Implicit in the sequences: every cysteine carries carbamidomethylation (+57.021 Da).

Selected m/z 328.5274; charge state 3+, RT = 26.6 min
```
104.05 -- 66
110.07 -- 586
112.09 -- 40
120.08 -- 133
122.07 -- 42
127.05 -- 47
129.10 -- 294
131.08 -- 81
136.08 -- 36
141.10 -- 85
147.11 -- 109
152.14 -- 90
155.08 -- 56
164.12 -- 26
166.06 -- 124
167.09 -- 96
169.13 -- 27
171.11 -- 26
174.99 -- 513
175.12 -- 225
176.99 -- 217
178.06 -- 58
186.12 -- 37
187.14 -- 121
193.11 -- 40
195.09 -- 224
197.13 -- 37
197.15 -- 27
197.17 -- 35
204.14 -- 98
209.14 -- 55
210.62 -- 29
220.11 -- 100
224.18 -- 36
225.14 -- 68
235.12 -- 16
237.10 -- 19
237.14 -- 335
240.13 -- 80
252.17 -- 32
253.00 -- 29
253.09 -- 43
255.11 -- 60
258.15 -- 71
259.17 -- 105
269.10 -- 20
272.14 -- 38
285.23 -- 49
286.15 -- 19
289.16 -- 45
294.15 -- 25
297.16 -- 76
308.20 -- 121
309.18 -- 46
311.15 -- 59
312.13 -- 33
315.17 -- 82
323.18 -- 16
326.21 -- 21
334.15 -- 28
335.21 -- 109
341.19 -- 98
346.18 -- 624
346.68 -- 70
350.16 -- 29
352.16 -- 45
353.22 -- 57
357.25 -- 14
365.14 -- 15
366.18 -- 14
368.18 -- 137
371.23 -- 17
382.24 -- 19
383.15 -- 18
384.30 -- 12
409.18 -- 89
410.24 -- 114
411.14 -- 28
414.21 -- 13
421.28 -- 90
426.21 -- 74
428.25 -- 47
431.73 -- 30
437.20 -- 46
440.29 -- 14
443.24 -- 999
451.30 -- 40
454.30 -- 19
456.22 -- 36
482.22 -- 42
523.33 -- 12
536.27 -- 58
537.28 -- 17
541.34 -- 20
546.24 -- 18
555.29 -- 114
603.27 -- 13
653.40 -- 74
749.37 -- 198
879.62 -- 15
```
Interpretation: EKLGLPGNR, high
Mods: none
Chemical formula: C42H74N14O13
Monoisotopic mass: 982.5560 Da
Cleavages seen: 7 of 8
Observed mass: 982.560 Da
Labelled peaks:
- y1+, 175.12
- y2+, 289.16
- y3+, 346.18
- y4+, 443.24
- b2+, 258.15
- b3+, 371.23
- b4+, 428.25
- b5+, 541.34
- y2-NH3+, 272.14
- y4-NH3+, 426.21
- b2-H2O+, 240.13
- b3-H2O+, 353.22
- b4-H2O+, 410.24
- b5-H2O+, 523.33
- imm R-NH3, 112.09

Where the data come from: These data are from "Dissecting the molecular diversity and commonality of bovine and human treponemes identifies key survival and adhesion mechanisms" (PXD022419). Conditions of this sample: material: cell pellet. Proteolysis was carried out with trypsin. Instrument for these spectra: Q Exactive.